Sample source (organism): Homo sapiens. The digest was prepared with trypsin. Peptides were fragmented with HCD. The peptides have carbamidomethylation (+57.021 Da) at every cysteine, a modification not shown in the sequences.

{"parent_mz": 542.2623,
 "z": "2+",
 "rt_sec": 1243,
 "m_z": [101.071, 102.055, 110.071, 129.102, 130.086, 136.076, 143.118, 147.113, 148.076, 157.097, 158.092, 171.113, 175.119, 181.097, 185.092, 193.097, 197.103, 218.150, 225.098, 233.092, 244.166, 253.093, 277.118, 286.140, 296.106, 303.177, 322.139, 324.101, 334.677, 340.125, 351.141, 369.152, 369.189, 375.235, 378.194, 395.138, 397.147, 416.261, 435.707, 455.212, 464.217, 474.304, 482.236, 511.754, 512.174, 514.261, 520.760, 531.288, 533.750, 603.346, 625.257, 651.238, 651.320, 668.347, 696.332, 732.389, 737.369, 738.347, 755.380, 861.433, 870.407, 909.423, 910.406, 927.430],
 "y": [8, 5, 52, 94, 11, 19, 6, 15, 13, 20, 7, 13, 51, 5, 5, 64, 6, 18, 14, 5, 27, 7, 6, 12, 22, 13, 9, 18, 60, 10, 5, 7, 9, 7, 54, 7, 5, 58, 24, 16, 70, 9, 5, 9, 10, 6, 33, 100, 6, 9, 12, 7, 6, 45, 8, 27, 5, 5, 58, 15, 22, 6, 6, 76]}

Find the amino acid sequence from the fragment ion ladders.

Precursor (2+) at m/z 542.2623: neutral mass 1082.510 Da.

y series from the C-terminal end, starting value H2O + H+ (19.018):
y1 175.119: +156.101 = R
y2 303.177: +128.058 = Q
y3 416.261: +113.084 = L/I
y4 531.288: +115.027 = D
y5 668.347: +137.059 = H
y6 755.380: +87.033 = S
y7 870.407: +115.027 = D
y8 927.430: +57.023 = G
From: last y ion; to: whole peptide (MH+); difference: 156.09 = a gap consistent with R, or G + V

That gives [156.09]GDSHDLQR; these steps do not settle the rest. Leu and Ile weigh the same, so both are written L.

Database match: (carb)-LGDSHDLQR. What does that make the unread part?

156.09 Da is (carb)-L, whose residues add up to 156.090.
Calculated mass 1082.510 Da; observed 1082.510 Da.

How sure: almost certain, 99%
Ion assignments: 101.071 imm. Q, 110.071 imm. H, 129.102 a1, 157.097 b1, 158.092 y1-NH3, 175.119 y1, 197.103 internal SH-CO, 225.098 internal SH, 253.093 internal HD, 277.118 b5²⁺, 303.177 y2, 334.677 y5²⁺, 340.125 internal DSH, 369.189 y6-H2O²⁺, 378.194 y6²⁺, 397.147 internal GDSH, 416.261 y3, 435.707 y7²⁺, 464.217 y8²⁺, 514.261 y4-NH3, 531.288 y4, 533.750 p-NH3²⁺, 651.320 y5-NH3, 668.347 y5, 737.369 y6-H2O, 738.347 y6-NH3, 755.380 y6, 870.407 y7, 910.406 y8-NH3, 927.430 y8